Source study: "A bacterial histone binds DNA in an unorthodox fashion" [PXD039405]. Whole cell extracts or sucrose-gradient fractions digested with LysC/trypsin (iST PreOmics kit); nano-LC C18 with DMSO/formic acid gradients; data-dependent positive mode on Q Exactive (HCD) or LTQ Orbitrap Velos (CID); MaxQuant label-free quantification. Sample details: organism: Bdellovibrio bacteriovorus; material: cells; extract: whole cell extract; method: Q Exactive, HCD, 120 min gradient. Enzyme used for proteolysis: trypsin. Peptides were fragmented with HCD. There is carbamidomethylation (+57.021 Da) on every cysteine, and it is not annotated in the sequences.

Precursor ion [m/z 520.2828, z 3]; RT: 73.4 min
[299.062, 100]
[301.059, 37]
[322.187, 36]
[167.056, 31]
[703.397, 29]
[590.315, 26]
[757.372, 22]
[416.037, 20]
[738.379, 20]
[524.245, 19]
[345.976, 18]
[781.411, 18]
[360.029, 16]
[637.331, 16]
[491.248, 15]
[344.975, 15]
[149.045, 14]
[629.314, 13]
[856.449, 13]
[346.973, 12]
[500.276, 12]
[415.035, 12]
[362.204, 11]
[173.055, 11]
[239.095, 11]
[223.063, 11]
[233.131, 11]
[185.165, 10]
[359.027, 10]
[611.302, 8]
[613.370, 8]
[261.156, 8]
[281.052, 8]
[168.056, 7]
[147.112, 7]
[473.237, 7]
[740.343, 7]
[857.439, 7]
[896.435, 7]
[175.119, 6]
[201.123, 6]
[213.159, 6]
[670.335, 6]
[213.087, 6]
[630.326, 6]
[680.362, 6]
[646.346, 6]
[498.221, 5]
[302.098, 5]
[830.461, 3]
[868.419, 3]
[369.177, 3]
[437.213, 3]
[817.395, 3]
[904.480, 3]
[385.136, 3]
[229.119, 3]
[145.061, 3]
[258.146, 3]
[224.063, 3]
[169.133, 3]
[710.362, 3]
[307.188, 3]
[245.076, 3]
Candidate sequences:
1. KEEIEQVLVETNK: 99%
Modified residues: none; Molecular formula: C67H115N17O25; Theoretical neutral mass: 1557.8250 Da; Error: +1.0 ppm; Intensity explained: 24%; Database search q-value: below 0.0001; Protein match: Uncharacterized protein (Bd2795, Q6MJI2); Taxon: Bdellovibrio bacteriovorus
Fragment matches:
147.11 → y1
258.15 → b2
261.16 → y2
362.20 → y3
369.18 → b3-H2O
473.24 → y4-H2O
491.25 → y4
500.28 → b4
590.32 → y5
611.30 → b5-H2O
629.31 → b5
703.40 → y6
740.34 → b6-NH3
757.37 → b6
856.45 → b7
Apparently also in the isolation window: GDETLSDFR, 2+, precursor 520.24. Ions: b2 173.06, y1 175.12, b3 302.10, y2 322.19, y3 437.21, y4 524.25, y5 637.33, y6 738.38